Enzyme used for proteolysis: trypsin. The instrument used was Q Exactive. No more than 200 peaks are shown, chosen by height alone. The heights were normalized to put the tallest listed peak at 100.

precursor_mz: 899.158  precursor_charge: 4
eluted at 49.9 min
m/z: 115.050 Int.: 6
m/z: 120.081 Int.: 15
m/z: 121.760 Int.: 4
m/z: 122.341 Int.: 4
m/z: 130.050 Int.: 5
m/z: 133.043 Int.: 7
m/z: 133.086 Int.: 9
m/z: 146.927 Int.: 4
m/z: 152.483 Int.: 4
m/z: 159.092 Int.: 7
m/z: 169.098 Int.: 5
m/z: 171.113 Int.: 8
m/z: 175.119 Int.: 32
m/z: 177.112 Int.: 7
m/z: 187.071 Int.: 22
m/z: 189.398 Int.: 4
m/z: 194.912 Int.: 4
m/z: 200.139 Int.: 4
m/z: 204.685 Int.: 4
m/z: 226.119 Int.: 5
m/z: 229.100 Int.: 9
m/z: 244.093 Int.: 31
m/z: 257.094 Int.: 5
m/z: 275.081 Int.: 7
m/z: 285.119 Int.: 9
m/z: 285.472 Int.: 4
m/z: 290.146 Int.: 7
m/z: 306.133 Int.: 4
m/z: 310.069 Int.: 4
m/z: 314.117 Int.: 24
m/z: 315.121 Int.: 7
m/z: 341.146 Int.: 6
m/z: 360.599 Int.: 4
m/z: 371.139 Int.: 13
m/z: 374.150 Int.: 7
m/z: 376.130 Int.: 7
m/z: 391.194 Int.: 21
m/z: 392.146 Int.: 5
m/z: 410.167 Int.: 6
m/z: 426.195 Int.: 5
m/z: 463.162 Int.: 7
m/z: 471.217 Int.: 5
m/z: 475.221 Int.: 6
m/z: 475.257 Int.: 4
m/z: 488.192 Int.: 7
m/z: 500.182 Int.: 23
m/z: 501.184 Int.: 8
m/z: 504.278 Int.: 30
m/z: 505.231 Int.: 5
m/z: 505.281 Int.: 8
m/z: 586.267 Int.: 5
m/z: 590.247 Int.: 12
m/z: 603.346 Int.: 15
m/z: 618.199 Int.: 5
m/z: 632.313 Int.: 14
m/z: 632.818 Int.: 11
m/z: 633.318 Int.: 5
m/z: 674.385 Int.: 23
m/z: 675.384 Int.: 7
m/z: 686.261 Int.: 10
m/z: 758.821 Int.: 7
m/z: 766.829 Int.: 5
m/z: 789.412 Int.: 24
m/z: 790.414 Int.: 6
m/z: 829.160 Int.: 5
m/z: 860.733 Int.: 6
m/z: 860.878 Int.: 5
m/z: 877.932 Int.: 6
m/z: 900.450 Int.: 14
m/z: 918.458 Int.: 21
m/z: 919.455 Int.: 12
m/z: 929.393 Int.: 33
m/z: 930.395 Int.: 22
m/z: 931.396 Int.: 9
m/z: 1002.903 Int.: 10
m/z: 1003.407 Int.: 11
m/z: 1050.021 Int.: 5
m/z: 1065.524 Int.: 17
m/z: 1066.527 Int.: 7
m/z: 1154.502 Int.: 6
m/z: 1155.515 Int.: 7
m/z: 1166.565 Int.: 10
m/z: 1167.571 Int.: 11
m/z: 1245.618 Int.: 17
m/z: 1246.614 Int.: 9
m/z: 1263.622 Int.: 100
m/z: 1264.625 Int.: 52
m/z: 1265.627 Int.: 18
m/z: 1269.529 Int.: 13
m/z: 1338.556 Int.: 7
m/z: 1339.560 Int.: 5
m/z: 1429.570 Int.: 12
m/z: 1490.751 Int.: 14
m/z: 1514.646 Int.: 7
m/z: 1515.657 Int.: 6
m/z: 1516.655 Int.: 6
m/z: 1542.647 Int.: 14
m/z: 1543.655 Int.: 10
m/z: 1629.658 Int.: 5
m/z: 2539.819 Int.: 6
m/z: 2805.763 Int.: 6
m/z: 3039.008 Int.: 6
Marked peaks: 175.119 = y(1) +R, 290.146 = y(2) +D, 391.194 = y(3) +T, 504.278 = y(4) +L, 603.346 = y(5) +V, 674.385 = y(6) +A, 789.412 = y(7) +D, 918.458 = y(8) +E, 1065.524 = y(9) +F, 1166.565 = y(10) +T, 1263.622 = y(11) +P, 632.313 = y(11)^2, 1490.751 = y(13) +NL, 257.094 = b(2) +C[Pyro-carbamidomethyl]L, 314.117 = b(3) +G, 371.139 = b(4) +G, 500.182 = b(5) +E, 686.261 = b(6) +W, 929.393 = b(8) +SR, 1154.502 = b(10) +PQ, 1269.529 = b(11) +D, 1429.570 = b(12) +C[Carbamidomethyl], 1542.647 = b(13) +I, 1002.903 = b(17)^2, 1245.618 = y(11)-18, 229.100 = a(2), 1514.646 = a(13), 115.050 = int. GG, 171.113 = int. LG, 187.071 = int. GE, 226.119 = int. PQ, 244.093 = int. QD, 275.081 = int. NC[Carbamidomethyl], 341.146 = int. PQD, 374.150 = int. NC[Carbamidomethyl]V, 376.130 = int. TNC[Carbamidomethyl], 392.146 = int. FED, 463.162 = int. STNC[Carbamidomethyl], 475.221 = int. PTFE, 488.192 = int. NC[Carbamidomethyl]VN, 590.247 = int. PTFED, 120.081 = imm(F), 133.043 = imm(C(cam)), 159.092 = imm(W), 315.121 = b(3) 13C, 501.184 = b(5) 13C, 505.281 = y(4) 13C, 632.818 = y(11)^2 13C, 633.318 = y(11)^2 13C2, 675.384 = y(6) 13C, 790.414 = y(7) 13C, 919.455 = y(8) 13C, 930.395 = b(8) 13C, 931.396 = b(8) 13C2, 1003.407 = b(17)^2 13C, 1066.527 = y(9) 13C, 1155.515 = b(10) 13C, 1167.571 = y(10) 13C, 1246.614 = y(11)-18 13C, 1264.625 = y(11) 13C, 1265.627 = y(11) 13C2, 1515.657 = a(13) 13C, 1516.655 = a(13) 13C2, 1543.655 = b(13) 13C
First choice: C[Pyro-carbamidomethyl]LGGEWSRPQDC[Carbamidomethyl]ISTNC[Carbamidomethyl]VNLPTFEDAVLTDR 0.75
Measured neutral mass: 3592.603 Da